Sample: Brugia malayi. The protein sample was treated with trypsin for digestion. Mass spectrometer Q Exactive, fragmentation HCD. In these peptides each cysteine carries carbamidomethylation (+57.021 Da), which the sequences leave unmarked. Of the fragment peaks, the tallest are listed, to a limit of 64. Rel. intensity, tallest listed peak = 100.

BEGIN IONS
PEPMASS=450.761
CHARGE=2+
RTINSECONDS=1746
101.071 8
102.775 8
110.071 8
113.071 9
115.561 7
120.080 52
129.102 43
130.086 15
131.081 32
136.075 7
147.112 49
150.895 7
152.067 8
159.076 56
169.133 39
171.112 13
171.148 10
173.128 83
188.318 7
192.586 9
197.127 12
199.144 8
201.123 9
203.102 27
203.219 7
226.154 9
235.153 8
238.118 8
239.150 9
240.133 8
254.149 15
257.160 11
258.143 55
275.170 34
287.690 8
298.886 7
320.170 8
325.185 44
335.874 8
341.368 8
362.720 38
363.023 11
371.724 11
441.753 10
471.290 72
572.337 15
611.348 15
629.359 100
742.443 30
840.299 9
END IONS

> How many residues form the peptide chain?
Number of residues: 9.

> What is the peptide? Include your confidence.
ASLGTPVQK
Reliability: 0.99

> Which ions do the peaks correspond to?
147.112	y1
275.170	y2
471.290	y4
572.337	y5
629.359	y6
742.443	y7
371.724	y7^2
159.076	b2
129.102	y1-H2O
130.086	y1-NH3
257.160	y2-H2O
258.143	y2-NH3
611.348	y6-H2O
362.720	y7-H2O^2
254.149	b3-H2O
131.081	a2
441.753	precursor-H2O^2
169.133	PV-CO internal
171.112	LG internal
173.128	SL-CO internal
197.127	PV internal
201.123	SL internal
325.185	PVQ internal
101.071	imm Q

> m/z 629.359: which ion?
m/z 629.359 corresponds to y6, i.e. the last 6 residues (GTPVQK), charge 1+.

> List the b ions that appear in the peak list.
b2.